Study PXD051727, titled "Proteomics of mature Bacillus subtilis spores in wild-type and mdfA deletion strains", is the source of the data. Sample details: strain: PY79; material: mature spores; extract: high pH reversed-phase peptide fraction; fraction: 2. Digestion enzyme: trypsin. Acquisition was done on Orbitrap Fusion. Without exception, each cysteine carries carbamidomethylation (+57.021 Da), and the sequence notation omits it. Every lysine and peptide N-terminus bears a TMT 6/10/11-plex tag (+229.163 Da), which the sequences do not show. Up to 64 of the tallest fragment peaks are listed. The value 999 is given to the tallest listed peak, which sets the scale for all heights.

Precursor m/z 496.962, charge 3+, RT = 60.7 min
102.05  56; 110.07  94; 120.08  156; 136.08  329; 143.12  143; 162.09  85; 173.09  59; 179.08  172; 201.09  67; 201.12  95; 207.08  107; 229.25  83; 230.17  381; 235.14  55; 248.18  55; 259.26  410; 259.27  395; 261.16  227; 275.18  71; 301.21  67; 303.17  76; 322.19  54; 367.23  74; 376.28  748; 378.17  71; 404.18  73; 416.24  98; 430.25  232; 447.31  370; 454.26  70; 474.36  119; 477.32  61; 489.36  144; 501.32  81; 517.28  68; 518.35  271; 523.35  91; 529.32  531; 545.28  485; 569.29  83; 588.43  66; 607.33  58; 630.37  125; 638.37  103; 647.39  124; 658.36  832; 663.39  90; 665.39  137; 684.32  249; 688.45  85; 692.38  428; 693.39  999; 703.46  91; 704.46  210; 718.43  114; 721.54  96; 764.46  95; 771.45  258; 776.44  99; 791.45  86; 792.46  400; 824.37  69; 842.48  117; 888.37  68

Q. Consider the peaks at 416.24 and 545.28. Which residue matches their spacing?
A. The two peaks differ by 129.04; this matches glutamate (E), residue mass 129.04.

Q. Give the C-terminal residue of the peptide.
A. Lysine (K).

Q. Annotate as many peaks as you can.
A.
  376.28 y1
  447.31 y2
  518.35 y3
  647.39 y4
  718.43 y5
  301.21 b1
  416.24 b2
  545.28 b3
  658.36 b4
  771.45 b5
  842.48 b6
  501.32 y3-NH3
  630.37 y4-NH3
  517.28 a3
  102.05 imm. E
  230.17 cleaved tag

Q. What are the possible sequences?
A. ADELIAEAAK
Confidence: very high, 99%

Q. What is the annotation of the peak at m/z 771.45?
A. mz=771.45; ion=b5; description=the first 5 residues (ADELI), charge 1+

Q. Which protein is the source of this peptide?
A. 2',3'-cyclic-nucleotide 2'-phosphodiesterase (ymdB, O31775), residues 131 to 140.

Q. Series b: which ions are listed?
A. b1, b2, b3, b4, b5 and b6.